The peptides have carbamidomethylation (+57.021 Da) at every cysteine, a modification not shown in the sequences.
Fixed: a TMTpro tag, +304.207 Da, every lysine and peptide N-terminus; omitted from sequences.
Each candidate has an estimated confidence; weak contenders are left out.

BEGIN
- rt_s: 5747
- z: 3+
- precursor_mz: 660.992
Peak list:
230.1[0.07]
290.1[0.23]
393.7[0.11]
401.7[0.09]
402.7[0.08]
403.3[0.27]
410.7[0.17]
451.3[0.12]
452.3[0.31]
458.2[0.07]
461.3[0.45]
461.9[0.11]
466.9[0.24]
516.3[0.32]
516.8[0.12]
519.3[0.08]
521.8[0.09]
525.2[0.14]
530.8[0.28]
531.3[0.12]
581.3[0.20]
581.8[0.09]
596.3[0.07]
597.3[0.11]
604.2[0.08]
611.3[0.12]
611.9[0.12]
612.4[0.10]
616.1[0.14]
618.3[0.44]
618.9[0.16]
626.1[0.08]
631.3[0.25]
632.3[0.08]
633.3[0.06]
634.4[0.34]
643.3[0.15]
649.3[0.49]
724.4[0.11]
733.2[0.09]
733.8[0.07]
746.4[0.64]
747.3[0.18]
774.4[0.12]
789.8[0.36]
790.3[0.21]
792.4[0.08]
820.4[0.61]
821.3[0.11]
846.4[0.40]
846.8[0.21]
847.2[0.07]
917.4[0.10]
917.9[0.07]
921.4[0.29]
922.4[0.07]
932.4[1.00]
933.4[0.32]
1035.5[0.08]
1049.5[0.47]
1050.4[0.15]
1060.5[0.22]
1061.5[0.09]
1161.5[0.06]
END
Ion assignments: 290.1 [y2], 403.3 [y3], 461.3 [b5²⁺], 466.9 [y7²⁺], 516.3 [y4], 519.3 [b2], 521.8 [y8-H2O²⁺], 525.2 [b6²⁺], 530.8 [y8²⁺], 581.3 [y9²⁺], 618.3 [b7²⁺], 631.3 [y5], 632.3 [y5 iso1], 634.4 [b3], 724.4 [b9-H2O²⁺], 733.2 [b9²⁺], 746.4 [y6], 747.3 [y6 iso1], 789.8 [b10²⁺], 792.4 [a4], 820.4 [b4], 821.3 [b4 iso1], 846.4 [b11²⁺], 921.4 [b5], 922.4 [b5 iso1], 932.4 [y7], 933.4 [y7 iso1], 1049.5 [b6], 1050.4 [b6 iso1], 1060.5 [y8], 1061.5 [y8 iso1], 1161.5 [y9]
Leading candidate: DVDWTQWDDLLDR 99%
PTMs: only the fixed ones | Share of listed intensity explained: 68% | Bonds covered: 10 of 12 | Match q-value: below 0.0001 | Taxon: Streptomyces formicae | Measured neutral mass: 1979.954 Da

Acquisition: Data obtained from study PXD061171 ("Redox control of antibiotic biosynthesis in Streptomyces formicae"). Organism: Streptomyces formicae. Recorded for this sample: material: whole-cell biomass; medium: SFM agar; time: 5 days growth. The digesting enzyme was trypsin. Fragmentation was carried out by CID, with Orbitrap Eclipse as the instrument. Fragment masses are of low resolution, good to about 0.5 m/z.